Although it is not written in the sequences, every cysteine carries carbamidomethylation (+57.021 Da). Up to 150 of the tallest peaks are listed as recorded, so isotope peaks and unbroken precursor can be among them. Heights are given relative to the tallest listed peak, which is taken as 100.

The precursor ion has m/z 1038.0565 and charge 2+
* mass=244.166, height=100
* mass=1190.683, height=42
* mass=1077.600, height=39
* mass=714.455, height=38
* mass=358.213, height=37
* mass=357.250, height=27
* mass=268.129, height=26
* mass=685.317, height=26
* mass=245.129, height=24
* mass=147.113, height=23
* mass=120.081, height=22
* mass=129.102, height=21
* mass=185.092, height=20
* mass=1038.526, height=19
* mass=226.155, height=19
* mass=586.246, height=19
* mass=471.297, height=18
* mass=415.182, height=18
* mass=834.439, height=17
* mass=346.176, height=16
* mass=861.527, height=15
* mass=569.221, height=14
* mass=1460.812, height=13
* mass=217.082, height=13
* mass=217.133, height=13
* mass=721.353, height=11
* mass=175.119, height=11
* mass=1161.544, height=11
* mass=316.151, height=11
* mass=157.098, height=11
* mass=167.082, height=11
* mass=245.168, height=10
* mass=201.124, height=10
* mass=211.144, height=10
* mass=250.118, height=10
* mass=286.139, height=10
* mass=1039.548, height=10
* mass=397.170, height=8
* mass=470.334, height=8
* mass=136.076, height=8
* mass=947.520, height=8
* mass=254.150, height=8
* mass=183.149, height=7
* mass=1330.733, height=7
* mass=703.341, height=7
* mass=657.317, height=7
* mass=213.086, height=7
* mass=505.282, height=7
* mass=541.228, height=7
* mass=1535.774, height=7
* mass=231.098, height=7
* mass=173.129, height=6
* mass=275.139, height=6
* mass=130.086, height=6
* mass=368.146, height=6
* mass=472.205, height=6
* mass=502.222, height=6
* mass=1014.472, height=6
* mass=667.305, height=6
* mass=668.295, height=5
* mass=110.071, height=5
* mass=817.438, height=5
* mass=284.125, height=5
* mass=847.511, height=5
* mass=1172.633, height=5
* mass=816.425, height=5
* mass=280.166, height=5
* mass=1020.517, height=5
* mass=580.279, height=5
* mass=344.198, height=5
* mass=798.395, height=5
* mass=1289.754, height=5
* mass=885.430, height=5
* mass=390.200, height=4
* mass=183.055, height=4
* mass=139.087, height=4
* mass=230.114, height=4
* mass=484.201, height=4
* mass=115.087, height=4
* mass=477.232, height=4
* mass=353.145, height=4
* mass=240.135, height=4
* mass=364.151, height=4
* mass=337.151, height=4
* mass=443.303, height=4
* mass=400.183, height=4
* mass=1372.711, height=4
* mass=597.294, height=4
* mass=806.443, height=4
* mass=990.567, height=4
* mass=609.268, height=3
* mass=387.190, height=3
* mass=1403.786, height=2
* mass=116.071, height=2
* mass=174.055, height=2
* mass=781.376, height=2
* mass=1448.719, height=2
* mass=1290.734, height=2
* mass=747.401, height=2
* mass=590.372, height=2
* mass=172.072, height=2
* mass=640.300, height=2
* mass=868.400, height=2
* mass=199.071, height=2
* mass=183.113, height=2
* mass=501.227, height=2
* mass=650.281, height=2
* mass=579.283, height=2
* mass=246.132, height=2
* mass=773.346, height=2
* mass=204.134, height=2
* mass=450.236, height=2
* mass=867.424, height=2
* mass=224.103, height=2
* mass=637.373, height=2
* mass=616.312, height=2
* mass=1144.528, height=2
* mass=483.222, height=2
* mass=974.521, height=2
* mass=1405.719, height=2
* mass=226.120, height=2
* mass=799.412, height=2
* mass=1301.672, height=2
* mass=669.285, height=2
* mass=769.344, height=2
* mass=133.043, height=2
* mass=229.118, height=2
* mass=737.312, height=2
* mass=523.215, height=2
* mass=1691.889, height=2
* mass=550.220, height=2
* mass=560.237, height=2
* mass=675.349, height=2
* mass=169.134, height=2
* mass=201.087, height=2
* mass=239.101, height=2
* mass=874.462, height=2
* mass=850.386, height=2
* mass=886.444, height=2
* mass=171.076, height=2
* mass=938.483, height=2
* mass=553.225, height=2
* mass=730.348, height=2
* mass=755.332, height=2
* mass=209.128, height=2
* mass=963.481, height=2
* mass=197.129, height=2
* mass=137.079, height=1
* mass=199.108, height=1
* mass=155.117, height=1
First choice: LSPSTEGNVISEFPFLLPK (confidence 0.99)
Modified residues: none | Elemental formula: C97H151N21O29 | Calculated monoisotopic mass: 2074.0987 Da | Share of listed intensity explained: 50% | Cleavages seen: 13 of 18 | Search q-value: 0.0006 | Precursor neutral mass: 2074.098 Da | Order not fixed by the main ion series: L1-S2, P3-E6, P14-F15
Identified fragments: 120.081: imm F, 129.102: y1-18, 130.086: y1-17, 147.113: y1, 173.129: a2, 183.113: b2-18, 201.124: b2, 226.155: y2-18, 244.166: y2, 245.168: y2 iso1, 268.129: PST-18 internal, 280.166: b3-18, 286.139: PST internal, 357.250: y3, 358.213: PFL internal, 364.151: SEF internal, 400.183: EGNV internal, 415.182: PSTE internal, 470.334: y4, 471.297: PFLL internal, 472.205: PSTEG internal, 477.232: ISEF internal, 505.282: FPFL internal, 586.246: PSTEGN internal, 597.294: b6-18, 714.455: y6, 769.344: b8-17, 861.527: y7, 867.424: b9-18, 868.400: b9-17, 885.430: b9, 990.567: y8, 1077.600: y9, 1190.683: y10, 1289.754: y11, 1403.786: y12, 1460.812: y13

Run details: Species listed for the study: Spodoptera frugiperda and Trichoplusia ni. Recorded for this sample: strain: Sf21; material: cells; extract: tryptic peptides, high pH reversed-phase prefractionated; method: MaxQuant Andromeda peak list, HCD FTMS. Digestion of the proteins employed trypsin. Processing: isotope clusters collapsed and converted to charge 1; other peaks left as measured.